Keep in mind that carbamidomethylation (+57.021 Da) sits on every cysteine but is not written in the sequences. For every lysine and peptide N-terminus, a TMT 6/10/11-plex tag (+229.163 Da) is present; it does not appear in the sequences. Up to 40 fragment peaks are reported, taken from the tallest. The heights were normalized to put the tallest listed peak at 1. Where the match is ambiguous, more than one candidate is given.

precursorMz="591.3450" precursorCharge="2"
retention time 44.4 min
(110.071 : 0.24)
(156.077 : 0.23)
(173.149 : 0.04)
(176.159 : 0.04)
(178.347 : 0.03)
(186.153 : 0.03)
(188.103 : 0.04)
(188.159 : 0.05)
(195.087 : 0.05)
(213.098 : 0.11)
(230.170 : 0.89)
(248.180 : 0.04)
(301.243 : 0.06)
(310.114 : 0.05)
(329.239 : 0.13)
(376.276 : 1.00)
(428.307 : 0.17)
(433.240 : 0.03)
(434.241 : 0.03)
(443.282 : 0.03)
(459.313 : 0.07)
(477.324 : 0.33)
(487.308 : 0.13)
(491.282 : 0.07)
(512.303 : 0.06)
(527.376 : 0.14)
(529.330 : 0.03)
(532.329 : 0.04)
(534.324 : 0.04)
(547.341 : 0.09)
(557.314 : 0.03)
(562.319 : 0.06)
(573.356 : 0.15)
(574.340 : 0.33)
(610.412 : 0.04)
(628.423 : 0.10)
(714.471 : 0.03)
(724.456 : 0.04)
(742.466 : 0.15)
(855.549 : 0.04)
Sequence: VVVTNLNGH
Confidence in the match: 99%
Runners-up: none
Calculated mass: 1180.6767 Da; Mass error: -1.1 ppm; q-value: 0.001; Organism: Homo sapiens; Measured neutral mass: 1180.675 Da; Termini: one end was not made by the enzyme; Residues the ladder does not order: none
Peak identities: 110.071 (H immonium) | 156.077 (y1) | 195.087 (y2-H2O) | 213.098 (y2) | 230.170 (intact tag) | 301.243 (a1) | 310.114 (y3-NH3) | 329.239 (b1) | 428.307 (b2) | 527.376 (b3) | 610.412 (b4-H2O) | 628.423 (b4) | 714.471 (a5) | 724.456 (b5-H2O) | 742.466 (b5) | 855.549 (b6)

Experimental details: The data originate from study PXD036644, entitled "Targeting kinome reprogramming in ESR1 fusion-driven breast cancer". Organisms in this study: Homo sapiens and Mus musculus. Sample conditions: material: patient-derived xenograft tumor; clinical group: ER-positive breast cancer; fraction: 05. Digestion protease: trypsin. Spectra were recorded on LTQ Orbitrap using HCD fragmentation.